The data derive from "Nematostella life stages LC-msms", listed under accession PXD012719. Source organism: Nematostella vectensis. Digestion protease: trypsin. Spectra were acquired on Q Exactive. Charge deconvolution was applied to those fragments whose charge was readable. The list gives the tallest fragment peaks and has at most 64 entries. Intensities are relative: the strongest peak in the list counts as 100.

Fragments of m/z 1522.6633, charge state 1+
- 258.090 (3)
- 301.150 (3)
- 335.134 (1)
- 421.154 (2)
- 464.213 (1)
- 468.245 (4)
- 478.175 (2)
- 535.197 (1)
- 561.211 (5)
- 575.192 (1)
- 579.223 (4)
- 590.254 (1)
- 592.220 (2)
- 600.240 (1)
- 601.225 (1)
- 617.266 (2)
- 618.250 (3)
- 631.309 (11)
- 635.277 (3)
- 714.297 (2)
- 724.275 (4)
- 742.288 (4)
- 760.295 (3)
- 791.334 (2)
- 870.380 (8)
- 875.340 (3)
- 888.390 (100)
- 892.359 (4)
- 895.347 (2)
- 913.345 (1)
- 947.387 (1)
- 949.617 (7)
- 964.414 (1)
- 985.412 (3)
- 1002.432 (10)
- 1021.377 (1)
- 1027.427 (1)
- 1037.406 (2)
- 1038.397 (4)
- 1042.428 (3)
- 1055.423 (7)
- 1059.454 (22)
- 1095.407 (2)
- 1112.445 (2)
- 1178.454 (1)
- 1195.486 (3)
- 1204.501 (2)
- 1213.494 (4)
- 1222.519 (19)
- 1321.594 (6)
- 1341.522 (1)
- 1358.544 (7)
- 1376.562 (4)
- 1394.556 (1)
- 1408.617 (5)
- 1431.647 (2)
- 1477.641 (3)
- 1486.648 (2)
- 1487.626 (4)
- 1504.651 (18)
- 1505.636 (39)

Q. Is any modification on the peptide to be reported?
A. Yes. Reportable: carbamidomethylation on C8.

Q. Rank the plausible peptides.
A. NSVYGNPC[Carbamidomethyl]YGTYK - 0.99

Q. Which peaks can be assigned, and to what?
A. {"468.25": "y4", "631.31": "y5", "791.33": "y6", "888.39": "y7", "1002.43": "y8", "1059.45": "y9", "1222.52": "y10", "1321.59": "y11", "1408.62": "y12", "301.15": "b3", "464.21": "b4", "635.28": "b6", "892.36": "b8", "1055.42": "b9", "1112.45": "b10", "1213.49": "b11", "1376.56": "b12", "870.38": "y7-H2O", "985.41": "y8-NH3", "1042.43": "y9-NH3", "1204.50": "y10-H2O", "617.27": "b6-H2O", "618.25": "b6-NH3", "875.34": "b8-NH3", "1037.41": "b9-H2O", "1038.40": "b9-NH3", "1195.49": "b11-H2O", "1358.54": "b12-H2O", "1027.43": "a9", "1504.65": "p-H2O", "1505.64": "p-NH3", "258.09": "PC[Carbamidomethyl] internal", "335.13": "YGN internal", "421.15": "PC[Carbamidomethyl]Y internal", "478.18": "PC[Carbamidomethyl]YG internal", "535.20": "NPC[Carbamidomethyl]Y internal", "579.22": "PC[Carbamidomethyl]YGT internal", "742.29": "PC[Carbamidomethyl]YGTY internal"}

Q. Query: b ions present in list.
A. b3, b4, b6, b8, b9, b10, b11 and b12.

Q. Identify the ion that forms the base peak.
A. The signal at m/z 888.390 corresponds to y7, namely the last 7 residues (PCYGTYK), charge 1+.

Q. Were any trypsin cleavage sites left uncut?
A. No missed cleavages.

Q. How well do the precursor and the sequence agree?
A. Error in ppm: +0.1 (calculated m/z 1522.6631).